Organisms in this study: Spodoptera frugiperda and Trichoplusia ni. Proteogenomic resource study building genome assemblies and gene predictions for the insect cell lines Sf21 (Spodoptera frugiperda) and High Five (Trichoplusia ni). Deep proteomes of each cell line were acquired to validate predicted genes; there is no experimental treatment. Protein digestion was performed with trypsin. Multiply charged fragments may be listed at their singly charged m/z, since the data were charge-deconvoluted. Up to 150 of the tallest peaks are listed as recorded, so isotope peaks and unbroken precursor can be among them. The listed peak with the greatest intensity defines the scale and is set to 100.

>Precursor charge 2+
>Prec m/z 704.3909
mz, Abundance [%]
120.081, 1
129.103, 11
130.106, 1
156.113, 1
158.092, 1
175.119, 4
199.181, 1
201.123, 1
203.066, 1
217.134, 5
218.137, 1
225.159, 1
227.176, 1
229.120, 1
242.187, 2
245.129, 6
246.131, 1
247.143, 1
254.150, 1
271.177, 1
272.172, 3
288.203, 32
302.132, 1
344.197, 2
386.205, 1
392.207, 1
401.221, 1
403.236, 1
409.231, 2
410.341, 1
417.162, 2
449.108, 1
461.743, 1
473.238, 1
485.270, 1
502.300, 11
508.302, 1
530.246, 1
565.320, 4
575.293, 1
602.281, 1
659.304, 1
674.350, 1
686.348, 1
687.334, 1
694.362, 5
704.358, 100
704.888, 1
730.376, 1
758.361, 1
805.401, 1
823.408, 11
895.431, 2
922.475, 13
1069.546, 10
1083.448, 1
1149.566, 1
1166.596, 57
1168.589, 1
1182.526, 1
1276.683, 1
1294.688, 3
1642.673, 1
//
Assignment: LKPFVEEGVHPR (99%)
Formula: C65H102N18O17
Explained intensity: 44%
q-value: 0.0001
Precursor neutral mass: 1406.767 Da
Order taken from the database: none
Peaks accounted for:
175.119	y1+
272.172	y2+
409.231	y3+
508.302	y4+
565.320	y5+
694.362	y6+
823.408	y7+
922.475	y8+
461.743	y8++
1069.546	y9+
1166.596	y10+
1294.688	y11+
242.187	b2+
158.092	y1-NH3+
392.207	y3-NH3+
805.401	y7-H2O+
1149.566	y10-NH3+
575.293	y10-NH3++
1276.683	y11-H2O+
225.159	b2-NH3+
201.123	internal VE-CO
217.134	internal PF-CO
229.120	internal VE
245.129	internal PF
247.143	internal FV
344.197	internal PFV
473.238	internal PFVE
602.281	internal PFVEE
659.304	internal PFVEEG
120.081	imm(F)
218.137	internal PF-CO 13C
246.131	internal PF 13C